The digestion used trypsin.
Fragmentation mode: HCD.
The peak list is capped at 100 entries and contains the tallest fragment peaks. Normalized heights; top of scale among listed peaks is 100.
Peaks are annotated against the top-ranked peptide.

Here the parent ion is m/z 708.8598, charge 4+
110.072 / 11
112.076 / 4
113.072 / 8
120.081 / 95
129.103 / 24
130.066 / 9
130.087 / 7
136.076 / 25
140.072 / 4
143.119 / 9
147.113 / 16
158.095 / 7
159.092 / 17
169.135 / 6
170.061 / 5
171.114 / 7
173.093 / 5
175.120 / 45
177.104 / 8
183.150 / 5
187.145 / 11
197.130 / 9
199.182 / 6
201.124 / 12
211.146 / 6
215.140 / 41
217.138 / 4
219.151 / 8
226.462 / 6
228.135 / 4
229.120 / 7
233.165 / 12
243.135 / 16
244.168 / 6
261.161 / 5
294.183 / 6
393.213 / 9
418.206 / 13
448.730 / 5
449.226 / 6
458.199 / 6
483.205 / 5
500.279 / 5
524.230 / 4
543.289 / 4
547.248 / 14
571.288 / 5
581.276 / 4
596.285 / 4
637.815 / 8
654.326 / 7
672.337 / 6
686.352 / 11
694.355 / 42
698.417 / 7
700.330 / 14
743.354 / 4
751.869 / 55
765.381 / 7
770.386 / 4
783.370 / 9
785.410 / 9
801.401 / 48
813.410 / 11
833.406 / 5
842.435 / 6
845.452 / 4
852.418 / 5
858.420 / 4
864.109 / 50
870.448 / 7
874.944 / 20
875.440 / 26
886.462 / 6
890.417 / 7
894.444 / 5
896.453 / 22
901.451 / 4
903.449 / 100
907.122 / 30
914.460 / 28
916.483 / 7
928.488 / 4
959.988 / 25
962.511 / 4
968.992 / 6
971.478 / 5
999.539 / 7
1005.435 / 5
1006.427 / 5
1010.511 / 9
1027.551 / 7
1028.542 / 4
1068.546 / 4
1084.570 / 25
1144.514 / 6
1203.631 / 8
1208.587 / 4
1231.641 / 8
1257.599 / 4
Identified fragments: 120.081 [immonium F], 143.119 [LG-CO internal], 158.095 [y1-NH3], 171.114 [LG internal], 175.120 [y1], 201.124 [DI-CO internal], 215.140 [a2], 229.120 [DI internal], 243.135 [b2], 418.206 [y3], 448.730 [b8-H2O²⁺], 449.226 [b8-NH3²⁺], 458.199 [GERD internal], 547.248 [y4], 581.276 [y9²⁺], 637.815 [y10²⁺], 672.337 [a6], 694.355 [y11²⁺], 700.330 [b6], 743.354 [y12-NH3²⁺], 751.869 [y12²⁺], 801.401 [y13²⁺], 813.410 [b7], 864.109 [y22³⁺], 874.944 [y14²⁺], 875.440 [y14²⁺ M+1], 890.417 [y7], 894.444 [y15-H2O²⁺], 896.453 [b8-H2O], 903.449 [y15²⁺], 907.122 [y23³⁺], 914.460 [b8], 959.988 [y16²⁺], 1005.435 [y8], 1010.511 [y17²⁺], 1027.551 [b9], 1084.570 [b10], 1144.514 [y9-NH3], 1231.641 [b11], 1257.599 [y10-NH3]
Candidate sequences: {"LEGERDITLGFVDLLRDD[-18.0106]FVEQDR": "60%", "LEGERDITLGFVDLLRD[-18.0106]DFVEQDR": "25%", "none of these": "15%"}
The doubt is over which residue is modified.